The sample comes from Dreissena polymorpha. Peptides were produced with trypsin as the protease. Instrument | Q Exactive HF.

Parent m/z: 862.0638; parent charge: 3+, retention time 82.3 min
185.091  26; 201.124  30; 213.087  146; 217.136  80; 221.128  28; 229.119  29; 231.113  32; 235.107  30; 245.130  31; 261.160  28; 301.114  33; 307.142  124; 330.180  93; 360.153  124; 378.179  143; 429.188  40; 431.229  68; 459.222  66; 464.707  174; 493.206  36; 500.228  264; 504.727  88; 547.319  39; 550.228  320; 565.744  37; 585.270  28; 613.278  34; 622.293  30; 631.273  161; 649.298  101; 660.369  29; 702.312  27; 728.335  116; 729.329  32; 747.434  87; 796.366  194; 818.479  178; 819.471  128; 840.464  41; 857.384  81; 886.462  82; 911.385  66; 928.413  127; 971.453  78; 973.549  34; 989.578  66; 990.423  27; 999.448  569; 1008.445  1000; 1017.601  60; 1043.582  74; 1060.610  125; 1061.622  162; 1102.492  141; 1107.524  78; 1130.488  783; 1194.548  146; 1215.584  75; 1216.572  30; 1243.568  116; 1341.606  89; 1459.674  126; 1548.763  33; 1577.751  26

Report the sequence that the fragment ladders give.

For precursor m/z 862.0638 and charge 3+: neutral mass 2583.170 Da.

y series, read from the C-terminus, starting from water plus a proton (19.018):
y2 307.142: +288.124 = a gap consistent with C(+57.02) + K
y3 378.179: +71.037 = A
y4 493.206: +115.027 = D
y5 550.228: +57.022 = G
y6 649.298: +99.070 = V
y7 796.366: +147.068 = F
y8 911.385: +115.019 = D
y9 1008.445: +97.060 = P
y10 1107.524: +99.079 = V
y11 1194.548: +87.024 = S
y12 1341.606: +147.058 = F
The whole peptide (MH+) lies 1242.57 above the last y ion, matching a stretch that the mass alone does not identify

b-ion ladder, read starting at the N-terminus, from a single proton (1.007):
b 500.228: +499.221 = a stretch that the mass alone does not identify
b 728.335: +228.107 = a gap consistent with D + L/I, or E + V, or M + P
b 857.384: +129.049 = E
b 928.413: +71.029 = A
b 999.448: +71.035 = A
b 1130.488: +131.040 = M
b 1243.568: +113.080 = L/I

Sequence with mass gaps: <499.221><228.107>EAAMLFSVPDFVGDA<288.124>. L is written for L/I.

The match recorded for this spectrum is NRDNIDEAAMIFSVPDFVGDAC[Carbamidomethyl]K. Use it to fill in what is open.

The gap of 499.221 is NRDN, calculated 499.214.
The gap of 228.107 is ID, calculated 228.111.
The gap of 288.124 is C[Carbamidomethyl]K, calculated 288.126.
Its calculated mass is 2583.173 Da, and the precursor gives 2583.170.

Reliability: firm
Peaks accounted for:
185.09	int(PD-CO)
201.12	int(ID-CO)
213.09	int(PD)
217.14	int(MI-CO)
229.12	int(ID)
235.11	int(FS)
245.13	int(MI)
261.16	int(IF)
307.14	y2
360.15	int(PDF)
378.18	y3
429.19	b7^2+
431.23	int(FSVP)
459.22	int(VPDF)
464.71	b8^2+
493.21	y4
500.23	b4
504.73	y9^2+
550.23	y5
565.74	b10^2+
613.28	b11-H2O^2+
622.29	b11^2+
631.27	int(PDFVGD)
649.30	y6
728.34	b6
796.37	y7
857.38	b7
911.39	y8
928.41	b8
971.45	a9
990.42	y9-H2O
999.45	b9
1008.45	y9
1102.49	a10
1107.52	y10
1130.49	b10
1194.55	y11
1215.58	a11
1243.57	b11
1341.61	y12
1459.67	b13-H2O